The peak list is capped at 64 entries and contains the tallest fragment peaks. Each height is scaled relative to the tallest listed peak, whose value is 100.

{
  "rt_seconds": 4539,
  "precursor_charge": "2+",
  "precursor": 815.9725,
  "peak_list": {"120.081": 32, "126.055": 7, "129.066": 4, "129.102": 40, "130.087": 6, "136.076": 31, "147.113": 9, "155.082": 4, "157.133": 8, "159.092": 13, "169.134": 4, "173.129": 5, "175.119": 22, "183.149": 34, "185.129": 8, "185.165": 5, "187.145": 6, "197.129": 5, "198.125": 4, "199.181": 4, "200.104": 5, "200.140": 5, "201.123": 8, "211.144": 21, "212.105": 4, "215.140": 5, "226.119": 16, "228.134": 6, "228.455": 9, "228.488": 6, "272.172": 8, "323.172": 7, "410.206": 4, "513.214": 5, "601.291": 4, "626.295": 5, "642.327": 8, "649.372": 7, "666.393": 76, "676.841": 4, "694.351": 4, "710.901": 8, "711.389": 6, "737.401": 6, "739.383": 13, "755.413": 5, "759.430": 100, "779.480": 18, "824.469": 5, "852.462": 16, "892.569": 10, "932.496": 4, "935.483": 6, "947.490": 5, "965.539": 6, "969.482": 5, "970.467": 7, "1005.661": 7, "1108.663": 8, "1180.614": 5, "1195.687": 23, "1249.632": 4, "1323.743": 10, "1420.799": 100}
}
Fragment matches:
  175.119 y1 +R
  666.393 y6
  779.480 y7 +L
  892.569 y8 +L
  1005.661 y9 +L
  1108.663 y10 +C
  1195.687 y11 +S
  1323.743 y12 +Q
  1420.799 y13 +P
  710.901 y13²⁺
  759.430 y14²⁺ +P
  211.144 b2 +LP
  626.295 b6
  739.383 b7 +L
  852.462 b8 +L
  965.539 b9 +L
  649.372 y6-NH3
  183.149 a2
  711.389 a7
  824.469 a8
  169.134 int(PV-CO)
  197.129 int(PV)
  198.125 int(PQ-CO)
  226.119 int(PQ)
  323.172 int(PPQ)
  410.206 int(PPQS)
  513.214 int(PPQSC)
  642.327 int(PQSCLL)
Sequence: LPPQSCLLLPPTPVR [firm]
Modified residues: none
Monoisotopic mass: 1629.9276 Da
Precursor mass error: +1.7 ppm
Intensity explained: 65%
Bond coverage: 10 of 14
From protein: Small subunit processome component 20 homolog (UTP20, O75691)
Residues: 2053-2067
Protein's organism: Homo sapiens
Observed mass: 1629.930 Da
Residues the ladder does not order: P10-V14

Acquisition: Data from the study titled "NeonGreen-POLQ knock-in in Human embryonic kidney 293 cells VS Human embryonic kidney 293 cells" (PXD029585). Sample source (organism): Homo sapiens. The sample: strain: HEK-293T; material: nuclear extract; extract: mNeonGreen-Trap immunoprecipitation. Digestion protease: trypsin. These are HCD spectra acquired on Orbitrap Exploris 480.